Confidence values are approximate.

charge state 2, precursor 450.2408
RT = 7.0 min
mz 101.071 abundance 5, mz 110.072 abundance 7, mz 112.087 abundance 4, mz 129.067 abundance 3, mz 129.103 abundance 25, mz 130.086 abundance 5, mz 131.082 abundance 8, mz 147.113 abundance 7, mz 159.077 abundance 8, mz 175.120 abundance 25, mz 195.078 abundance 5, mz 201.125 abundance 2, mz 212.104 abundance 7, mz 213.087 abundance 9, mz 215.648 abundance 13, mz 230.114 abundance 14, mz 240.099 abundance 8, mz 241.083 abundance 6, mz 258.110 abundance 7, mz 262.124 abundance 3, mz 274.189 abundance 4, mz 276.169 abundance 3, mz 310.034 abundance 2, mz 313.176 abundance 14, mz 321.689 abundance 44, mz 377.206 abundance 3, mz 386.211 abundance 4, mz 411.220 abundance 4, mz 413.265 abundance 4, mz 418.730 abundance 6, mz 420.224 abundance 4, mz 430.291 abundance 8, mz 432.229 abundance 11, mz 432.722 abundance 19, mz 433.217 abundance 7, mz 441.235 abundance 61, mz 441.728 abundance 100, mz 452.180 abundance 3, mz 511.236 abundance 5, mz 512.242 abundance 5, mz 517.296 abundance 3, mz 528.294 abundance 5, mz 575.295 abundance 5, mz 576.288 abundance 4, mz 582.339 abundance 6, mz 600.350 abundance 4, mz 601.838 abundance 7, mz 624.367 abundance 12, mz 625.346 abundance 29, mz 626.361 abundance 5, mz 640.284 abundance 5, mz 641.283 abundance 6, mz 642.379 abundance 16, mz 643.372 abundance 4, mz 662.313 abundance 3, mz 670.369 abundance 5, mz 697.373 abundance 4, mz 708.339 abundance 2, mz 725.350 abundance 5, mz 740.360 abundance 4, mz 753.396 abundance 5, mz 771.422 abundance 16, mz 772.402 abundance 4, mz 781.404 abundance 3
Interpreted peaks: 101.071: a1 | 112.087: immonium R-17 | 175.120: y1 | 213.087: internal PD | 230.114: a2 | 240.099: b2-18 | 241.083: b2-17 | 258.110: b2 | 274.189: y2 | 313.176: y5-17^2 | 321.689: y5^2 | 377.206: y6-18^2 | 386.211: y6^2 | 413.265: y3-17 | 430.291: y3 | 441.235: precursor-18^2 | 441.728: precursor-17^2 | 452.180: b4-18 | 528.294: y4-17 | 624.367: y5-18 | 625.346: y5-17 | 708.339: b6-17 | 753.396: y6-18 | 771.422: y6
Candidate: QEPDRVR (99%)
Modified residues: none | Monoisotopic mass: 898.4621 Da | Precursor mass error: +5.5 ppm | Bond coverage: 5 of 6 | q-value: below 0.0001 | Source protein: Chorismate synthase (aroC, Q72DN5) | Taxon: Nitratidesulfovibrio vulgaris | Observed mass: 898.467 Da | Order not shown by the fragments: P3-D4

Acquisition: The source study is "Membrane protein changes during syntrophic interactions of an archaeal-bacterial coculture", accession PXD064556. Species listed for the study: Nitratidesulfovibrio vulgaris str. Hildenborough and Methanococcus maripaludis S2. Experimental condition: material: whole cells; medium: CCMA medium, anaerobic, 37 °C; time: stationary phase. Digestion: trypsin. Precursors were fragmented using HCD; instrument: Orbitrap Exploris 480.